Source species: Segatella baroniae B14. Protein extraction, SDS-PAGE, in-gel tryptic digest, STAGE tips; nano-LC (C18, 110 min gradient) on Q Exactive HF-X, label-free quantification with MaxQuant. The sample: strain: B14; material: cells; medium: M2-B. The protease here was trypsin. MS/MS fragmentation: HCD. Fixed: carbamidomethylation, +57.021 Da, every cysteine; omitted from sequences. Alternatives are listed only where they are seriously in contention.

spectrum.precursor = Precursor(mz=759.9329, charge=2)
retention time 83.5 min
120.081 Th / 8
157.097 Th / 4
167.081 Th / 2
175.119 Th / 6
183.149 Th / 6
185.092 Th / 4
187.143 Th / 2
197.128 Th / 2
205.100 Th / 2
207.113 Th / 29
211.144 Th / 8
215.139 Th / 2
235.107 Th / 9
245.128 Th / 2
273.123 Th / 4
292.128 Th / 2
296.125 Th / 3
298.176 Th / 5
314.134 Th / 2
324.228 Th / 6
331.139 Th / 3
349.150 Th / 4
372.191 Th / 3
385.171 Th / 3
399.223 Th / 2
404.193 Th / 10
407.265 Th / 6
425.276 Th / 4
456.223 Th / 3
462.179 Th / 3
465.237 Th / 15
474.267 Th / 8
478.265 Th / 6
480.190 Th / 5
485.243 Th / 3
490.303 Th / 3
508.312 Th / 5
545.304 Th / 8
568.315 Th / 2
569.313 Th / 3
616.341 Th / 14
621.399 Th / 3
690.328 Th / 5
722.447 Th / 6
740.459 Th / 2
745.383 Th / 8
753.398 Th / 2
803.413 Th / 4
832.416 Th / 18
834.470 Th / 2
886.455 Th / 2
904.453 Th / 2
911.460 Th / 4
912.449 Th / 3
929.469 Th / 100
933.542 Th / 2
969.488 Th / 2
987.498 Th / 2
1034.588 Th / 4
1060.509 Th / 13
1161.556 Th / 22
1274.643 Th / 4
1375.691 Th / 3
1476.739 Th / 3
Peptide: [Gln->pyro-Glu]-QLFLTVDKLPSFK 90%
Mods: cyclisation to pyroglutamate on the N-terminus; Chemical formula: C74H115N15O19; Matched intensity: 13%; Precursor neutral mass: 1517.851 Da
Assignments: Imm-F at 120.081 | a(2) at 197.128 | b(2)-H2O at 207.113 | b(3) at 372.191 | y(4) at 478.265 | b(5)-H2O at 568.315 | y(7) at 834.470 | y(8) at 933.542 | y(9) at 1034.588
Likely co-fragmented peptide: SFGGMPILTTITMPSEAAGIER, 3+, precursor 760.38. Ions: y(1) at 175.119 | b(2) at 235.107 | b(3) at 292.128 | b(4) at 349.150 | y(4) at 474.267 | b(5) at 480.190 | y(5) at 545.304 | y(6) at 616.341 | b(7) at 690.328 | y(7) at 745.383 | b(8) at 803.413 | y(8) at 832.416 | b(9) at 904.453 | y(9) at 929.469 | y(10) at 1060.509 | y(11) at 1161.556 | y(12) at 1274.643 | y(13) at 1375.691 | y(14) at 1476.739